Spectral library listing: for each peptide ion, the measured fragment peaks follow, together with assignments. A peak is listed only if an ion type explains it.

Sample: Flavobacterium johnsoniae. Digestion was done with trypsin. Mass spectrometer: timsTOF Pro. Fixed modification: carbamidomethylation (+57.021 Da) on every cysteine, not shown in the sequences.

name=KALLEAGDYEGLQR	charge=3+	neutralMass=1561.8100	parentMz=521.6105
m=296.196 h=3 b3-NH3
m=303.179 h=7 y2
m=313.224 h=4 b3
m=426.307 h=11 b4
m=427.253 h=5 int. ALLE
m=465.159 h=3 int. GDYE
m=473.281 h=100 y4
m=515.942 h=5 parent-NH3+++
m=537.335 h=3 b5-H2O
m=555.350 h=18 b5
m=584.315 h=15 y5-H2O
m=602.322 h=49 y5
m=626.388 h=6 b6
m=665.388 h=3 b7-H2O
m=683.412 h=6 b7
m=765.387 h=27 y6
m=798.436 h=58 b8
m=919.432 h=3 y8-H2O
m=937.443 h=6 y8
m=961.501 h=16 b9
m=1008.478 h=4 y9
END
Confidence: confident, 99%

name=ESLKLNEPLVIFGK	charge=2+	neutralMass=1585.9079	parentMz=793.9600
m=351.205 h=4 y3
m=458.265 h=2 b4
m=464.285 h=3 y4
m=553.336 h=3 b5-H2O
m=571.352 h=3 b5
m=629.383 h=5 y11++
m=685.379 h=2 b6
m=773.488 h=5 y7
m=814.425 h=11 b7
m=902.531 h=1 y8
m=1016.571 h=4 y9
m=1105.617 h=1 b10-H2O
m=1123.636 h=6 b10
m=1129.654 h=1 y10
m=1586.917 h=100 parent
END
Confidence: confident, 99%